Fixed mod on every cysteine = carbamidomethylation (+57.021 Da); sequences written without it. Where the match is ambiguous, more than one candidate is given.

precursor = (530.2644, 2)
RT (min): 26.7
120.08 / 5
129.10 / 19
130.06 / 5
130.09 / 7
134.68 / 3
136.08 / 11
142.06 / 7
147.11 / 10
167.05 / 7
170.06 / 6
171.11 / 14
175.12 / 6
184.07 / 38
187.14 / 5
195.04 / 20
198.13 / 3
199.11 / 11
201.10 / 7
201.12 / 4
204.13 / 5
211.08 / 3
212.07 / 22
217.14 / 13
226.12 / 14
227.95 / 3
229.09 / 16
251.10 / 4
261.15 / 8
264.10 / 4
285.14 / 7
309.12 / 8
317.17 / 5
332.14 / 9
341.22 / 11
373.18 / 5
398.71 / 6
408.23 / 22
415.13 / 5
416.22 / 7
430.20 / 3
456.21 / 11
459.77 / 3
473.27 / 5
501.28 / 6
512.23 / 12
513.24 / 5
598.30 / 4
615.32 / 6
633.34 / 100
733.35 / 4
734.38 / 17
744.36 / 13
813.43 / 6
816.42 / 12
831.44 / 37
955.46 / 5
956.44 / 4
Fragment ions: 147.11 y1+ +K, 204.13 y2+ +G, 261.15 y3+ +G, 408.23 y4+ +F, 633.34 y6+ +PQ, 317.17 y6++, 734.38 y7+ +T, 831.44 y8+ +P, 416.22 y8++, 229.09 b2+ +NN, 129.10 y1-H2O+, 130.09 y1-NH3+, 813.43 y8-H2O+, 211.08 b2-H2O+, 212.07 b2-NH3+, 309.12 b3-NH3+, 201.10 a2+, 171.11 int PT-CO, 199.11 int PT, 226.12 int PQ, 373.18 int PQF, 120.08 immonium F
Possible sequences: {"NNPTPQFGGK": 0.99}
PTMs: none; Chemical formula: C46H70N14O15; Explained intensity: 56%; Bond coverage: 7 of 9; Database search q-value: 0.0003; Species: Homo sapiens; Observed mass: 1058.514 Da; Peptide ends: one end was not made by the enzyme; Order taken from the database: P5-Q6

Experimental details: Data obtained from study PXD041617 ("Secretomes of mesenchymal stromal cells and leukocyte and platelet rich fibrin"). Biological source: Homo sapiens. Conditions of this sample: material: L-PRF conditioned medium; extract: conditioned medium, 3 kDa ultrafiltration. Digestion was done with trypsin. Instrument: LTQ Orbitrap Elite (fragmentation by HCD).